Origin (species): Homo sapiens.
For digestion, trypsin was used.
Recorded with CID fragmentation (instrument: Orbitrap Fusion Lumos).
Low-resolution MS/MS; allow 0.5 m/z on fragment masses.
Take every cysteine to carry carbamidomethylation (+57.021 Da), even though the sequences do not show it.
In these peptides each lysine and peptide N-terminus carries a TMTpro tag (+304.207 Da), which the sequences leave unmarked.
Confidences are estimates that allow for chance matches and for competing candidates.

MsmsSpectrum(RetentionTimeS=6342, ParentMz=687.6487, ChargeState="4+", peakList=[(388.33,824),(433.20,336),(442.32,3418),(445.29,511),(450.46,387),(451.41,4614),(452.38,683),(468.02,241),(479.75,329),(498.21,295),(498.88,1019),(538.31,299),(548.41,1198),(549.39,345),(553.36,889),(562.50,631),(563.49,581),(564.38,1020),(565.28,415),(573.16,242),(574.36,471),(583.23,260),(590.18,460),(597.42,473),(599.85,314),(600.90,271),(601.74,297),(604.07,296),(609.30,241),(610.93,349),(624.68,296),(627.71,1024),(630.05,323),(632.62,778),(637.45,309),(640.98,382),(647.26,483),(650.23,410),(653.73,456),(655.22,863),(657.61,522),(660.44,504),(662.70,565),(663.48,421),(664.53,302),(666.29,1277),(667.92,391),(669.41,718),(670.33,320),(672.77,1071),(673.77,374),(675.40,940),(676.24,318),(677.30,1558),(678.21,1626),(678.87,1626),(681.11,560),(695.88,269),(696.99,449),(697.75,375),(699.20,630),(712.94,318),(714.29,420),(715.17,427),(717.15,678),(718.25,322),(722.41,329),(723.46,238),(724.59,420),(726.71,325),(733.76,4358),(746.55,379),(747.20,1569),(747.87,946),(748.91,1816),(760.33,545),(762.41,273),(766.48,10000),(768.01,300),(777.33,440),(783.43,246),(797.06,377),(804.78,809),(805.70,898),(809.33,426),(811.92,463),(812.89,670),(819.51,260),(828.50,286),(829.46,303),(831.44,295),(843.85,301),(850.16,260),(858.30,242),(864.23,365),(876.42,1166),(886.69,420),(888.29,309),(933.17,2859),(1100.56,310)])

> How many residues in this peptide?
A total of 16 residues.

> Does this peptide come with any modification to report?
None.

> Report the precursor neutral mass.
Subtract 1.00728 from the m/z and multiply the result by 4: 2746.566 Da.

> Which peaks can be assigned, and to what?
y1 +K 451.41, y2^2 +K 442.32, y3^2 +L 498.88, b11^2 747.20, b13^2 +EE 876.42, b14^2 +L 933.17, y1+i 452.38

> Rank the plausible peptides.
QNDQVSFASLVEELKK
Confidence: 99%

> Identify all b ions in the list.
b11, b13 and b14.

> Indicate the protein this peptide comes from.
Kinectin (KTN1, Q86UP2), residues 786 to 801.

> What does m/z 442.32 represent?
The ion at m/z 442.32 is y2^2, corresponding to the last 2 residues (KK), charge 2+.

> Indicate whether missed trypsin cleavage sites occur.
The number of missed sites is 1: after K15.